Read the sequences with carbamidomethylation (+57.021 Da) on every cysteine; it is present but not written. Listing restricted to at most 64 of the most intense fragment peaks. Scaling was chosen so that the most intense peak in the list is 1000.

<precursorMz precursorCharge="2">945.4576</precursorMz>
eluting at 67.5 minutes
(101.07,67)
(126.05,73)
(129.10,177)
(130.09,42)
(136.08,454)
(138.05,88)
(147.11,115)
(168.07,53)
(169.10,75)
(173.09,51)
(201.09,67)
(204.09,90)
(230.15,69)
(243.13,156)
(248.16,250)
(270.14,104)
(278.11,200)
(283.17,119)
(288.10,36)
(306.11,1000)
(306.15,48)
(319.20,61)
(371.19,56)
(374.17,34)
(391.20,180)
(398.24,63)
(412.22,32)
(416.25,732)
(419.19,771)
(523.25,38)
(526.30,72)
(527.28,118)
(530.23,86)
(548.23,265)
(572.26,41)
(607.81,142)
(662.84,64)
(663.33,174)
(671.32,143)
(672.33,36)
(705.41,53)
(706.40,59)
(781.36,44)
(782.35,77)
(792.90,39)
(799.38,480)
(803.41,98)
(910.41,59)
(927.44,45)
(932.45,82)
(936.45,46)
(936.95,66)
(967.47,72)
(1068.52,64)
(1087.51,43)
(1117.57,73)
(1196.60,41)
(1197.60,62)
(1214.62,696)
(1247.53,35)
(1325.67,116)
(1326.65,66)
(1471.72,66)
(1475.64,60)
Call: [Formyl]-NYLEQPGKECVQPATK (fairly confident, 90%)
PTMs: formylation on the N-terminus
Elemental formula: C81H128N22O28S
Calculated mass: 1888.8989 Da
Share of listed intensity explained: 80%
Bonds covered: 12 of 15
Protein match: Sarcoplasmic/endoplasmic reticulum calcium ATPase 2 (Atp2a2, O55143)
Position in protein: 989-1004
Taxon: Mus musculus
Measured neutral mass: 1888.901 Da
Order not shown by the fragments: N1-Y2, G7-K8, V11-Q12
Assignments: 101.07 imm(Q), 129.10 y1-H2O, 130.09 y1-NH3, 136.08 imm(Y), 147.11 y1, 169.10 int(PA), 173.09 int(AT), 230.15 y2-H2O, 243.13 int(LE), 248.16 y2, 270.14 int(PAT), 278.11 a2, 283.17 int(PGK), 288.10 b2-H2O, 306.11 b2, 319.20 y3, 371.19 int(LEQ), 391.20 a3, 398.24 y4-H2O, 412.22 int(PGKE), 416.25 y4, 419.19 b3, 526.30 y5-H2O, 527.28 y5-NH3, 530.23 b4-H2O, 548.23 b4, 607.81 y11++, 662.84 y12-H2O++, 663.33 y12-NH3++, 671.32 int(PGKECV), 792.90 y14++, 803.41 y7, 932.45 y8, 936.45 precursor-H2O++, 936.95 precursor-H2O++ M+1, 1087.51 b9, 1117.57 y10, 1196.60 y11-H2O, 1197.60 y11-NH3, 1214.62 y11, 1247.53 b10, 1471.72 y13

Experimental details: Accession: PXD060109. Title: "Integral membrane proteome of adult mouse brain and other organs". The sample derives from Mus musculus. Conditions of this sample: genotype: wild type; material: forebrain; extract: integral membrane fraction (carbonate-extracted); time: adult. The sample was digested using trypsin.